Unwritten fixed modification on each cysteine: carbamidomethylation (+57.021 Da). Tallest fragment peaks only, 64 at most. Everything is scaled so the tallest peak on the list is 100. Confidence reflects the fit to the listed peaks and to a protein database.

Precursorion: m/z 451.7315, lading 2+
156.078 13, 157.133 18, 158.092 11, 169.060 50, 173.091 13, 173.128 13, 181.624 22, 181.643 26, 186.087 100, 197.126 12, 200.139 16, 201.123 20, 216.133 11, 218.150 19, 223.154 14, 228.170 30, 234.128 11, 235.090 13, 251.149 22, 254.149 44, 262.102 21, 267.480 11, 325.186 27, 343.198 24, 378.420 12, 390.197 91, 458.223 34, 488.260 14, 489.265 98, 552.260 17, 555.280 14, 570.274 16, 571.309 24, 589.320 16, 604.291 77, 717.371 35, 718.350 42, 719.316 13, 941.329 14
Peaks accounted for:
262.102: y2 +DQ
390.197: y3 +K
489.265: y4 +V
604.291: y5 +D
717.371: y6 +I
186.087: b2 +AN
169.060: b2-NH3
158.092: a2
228.170: int. VK
343.198: int. DVK
458.223: int. DVKD
Best candidate: ANIDVKDQ
Estimated confidence: 0.50
Competing matches: ANLDVKDQ (prob. 0.50)
I/L variants: identical fragment masses.

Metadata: The origin of the sample is Saccharomyces cerevisiae. Recorded for this sample: strain: BY4741; material: isolated vacuoles; genotype: wild type; time: stationary phase. The digest was prepared with trypsin. Fragmentation: HCD; instrument: Orbitrap Eclipse.